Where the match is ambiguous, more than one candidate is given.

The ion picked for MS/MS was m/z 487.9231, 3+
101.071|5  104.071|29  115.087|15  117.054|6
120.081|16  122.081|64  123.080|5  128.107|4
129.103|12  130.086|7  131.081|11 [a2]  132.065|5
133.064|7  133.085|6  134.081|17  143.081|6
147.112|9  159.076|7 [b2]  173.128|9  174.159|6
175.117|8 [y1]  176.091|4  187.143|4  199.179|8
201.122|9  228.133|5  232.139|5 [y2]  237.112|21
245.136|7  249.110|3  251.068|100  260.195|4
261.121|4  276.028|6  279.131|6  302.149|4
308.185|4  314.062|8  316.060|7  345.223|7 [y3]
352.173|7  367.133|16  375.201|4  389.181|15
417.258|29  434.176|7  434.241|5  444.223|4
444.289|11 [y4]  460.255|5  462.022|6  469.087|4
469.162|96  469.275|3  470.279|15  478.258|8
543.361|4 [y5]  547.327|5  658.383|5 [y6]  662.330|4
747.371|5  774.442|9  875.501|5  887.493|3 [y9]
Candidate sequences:
1. SASTDLGTADVVLGR: strong
Mods: none
Elemental formula: C60H104N18O24
Precursor error: +0.3 ppm
Bonds covered: 8 of 14
From protein: R3H domain-containing protein 2 (R3HDM2, Q9Y2K5)
Residues: 853-867
Taxon: Homo sapiens
Measured neutral mass: 1460.747 Da
Residues the ladder does not order: S1-A2, S3-L6, G7-A9

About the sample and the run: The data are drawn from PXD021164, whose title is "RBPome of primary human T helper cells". Sample organism: Homo sapiens. Peptides were produced with trypsin as the protease. Note that the data were acquired on Q Exactive HF with HCD fragmentation.